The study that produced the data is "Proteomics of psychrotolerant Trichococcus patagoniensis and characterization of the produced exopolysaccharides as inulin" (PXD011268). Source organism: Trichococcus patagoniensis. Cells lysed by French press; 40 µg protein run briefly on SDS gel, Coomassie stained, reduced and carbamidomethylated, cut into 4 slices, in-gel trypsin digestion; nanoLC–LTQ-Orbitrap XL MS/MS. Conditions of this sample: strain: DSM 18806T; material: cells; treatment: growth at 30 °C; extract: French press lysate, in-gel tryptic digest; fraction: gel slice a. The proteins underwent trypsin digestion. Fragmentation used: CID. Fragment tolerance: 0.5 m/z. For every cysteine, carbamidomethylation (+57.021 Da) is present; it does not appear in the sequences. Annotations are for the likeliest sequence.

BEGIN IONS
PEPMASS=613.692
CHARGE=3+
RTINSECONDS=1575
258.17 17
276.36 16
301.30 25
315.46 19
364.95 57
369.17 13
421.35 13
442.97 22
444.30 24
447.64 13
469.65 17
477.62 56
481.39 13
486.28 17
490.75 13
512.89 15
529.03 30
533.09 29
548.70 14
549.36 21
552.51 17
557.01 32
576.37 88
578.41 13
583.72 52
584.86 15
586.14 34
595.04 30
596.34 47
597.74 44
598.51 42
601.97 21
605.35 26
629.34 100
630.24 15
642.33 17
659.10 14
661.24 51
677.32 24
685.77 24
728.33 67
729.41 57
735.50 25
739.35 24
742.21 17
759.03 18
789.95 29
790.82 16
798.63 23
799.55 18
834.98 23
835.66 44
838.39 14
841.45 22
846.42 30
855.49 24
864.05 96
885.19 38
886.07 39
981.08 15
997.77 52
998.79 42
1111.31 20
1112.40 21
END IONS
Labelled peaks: 364.95 y7^2+; 421.35 y8^2+; 444.30 y4; 477.62 y9^2+; 576.37 y17^3+; 629.34 y6; 630.24 y6 isotope; 685.77 y13^2+; 728.33 y7; 798.63 b16^2+; 834.98 y16^2+; 841.45 y8; 885.19 b9
Leading candidate: IGAEVKDGDILVGKVTPK
Confidence: 99%
Elemental formula: C82H143N21O26
Theoretical neutral mass: 1838.0513 Da
Intensity explained: 29%
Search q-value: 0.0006
Protein: DNA-directed RNA polymerase subunit beta (rpoB, A0A2T5IJE2)
Observed mass: 1838.054 Da